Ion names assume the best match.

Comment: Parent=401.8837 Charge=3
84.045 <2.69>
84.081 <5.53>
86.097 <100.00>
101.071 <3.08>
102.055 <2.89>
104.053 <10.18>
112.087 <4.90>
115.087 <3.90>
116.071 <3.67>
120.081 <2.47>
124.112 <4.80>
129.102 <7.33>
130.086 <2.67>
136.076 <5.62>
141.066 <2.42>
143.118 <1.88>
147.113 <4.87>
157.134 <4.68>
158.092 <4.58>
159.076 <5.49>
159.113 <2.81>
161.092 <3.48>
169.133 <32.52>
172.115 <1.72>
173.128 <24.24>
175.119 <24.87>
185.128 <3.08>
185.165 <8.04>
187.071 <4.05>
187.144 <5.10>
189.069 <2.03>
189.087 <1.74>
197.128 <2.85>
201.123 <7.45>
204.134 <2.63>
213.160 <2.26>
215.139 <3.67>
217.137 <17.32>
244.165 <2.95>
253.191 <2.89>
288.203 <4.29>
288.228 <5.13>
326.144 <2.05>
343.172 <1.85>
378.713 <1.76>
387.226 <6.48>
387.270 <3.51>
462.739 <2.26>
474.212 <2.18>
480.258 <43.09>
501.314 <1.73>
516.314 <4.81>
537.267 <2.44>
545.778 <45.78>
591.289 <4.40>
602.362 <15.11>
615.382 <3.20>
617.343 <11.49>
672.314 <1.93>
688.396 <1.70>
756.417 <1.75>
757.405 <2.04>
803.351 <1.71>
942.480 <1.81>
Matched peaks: 175.119 = y1, 288.203 = y2, 617.343 = y5, 387.226 = y6²⁺, 480.258 = y8²⁺, 545.778 = y9²⁺, 158.092 = y1-NH3, 756.417 = y6-NH3, 378.713 = y6-NH3²⁺, 942.480 = y8-NH3, 537.267 = y9-NH3²⁺, 217.137 = a2, 159.076 = internal GE-CO, 187.071 = internal GE, 187.144 = internal TI-CO, 189.069 = internal MG, 197.128 = internal TI-H2O, 215.139 = internal TI, 343.172 = internal GER, 474.212 = internal MGER, 84.045 = imm E-H2O, 86.097 = imm L/I, 102.055 = imm E, 104.053 = imm M, 112.087 = imm R-NH3
Hits:
1) IMGERPMTIR 0.99
Formula: C50H90N16O14S2
Calculated monoisotopic mass: 1202.6264 Da
Matched intensity: 61%
Bond coverage: 6 of 9

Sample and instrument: The protease here was trypsin. For these measurements the instrument was Q Exactive and fragmentation was done by HCD.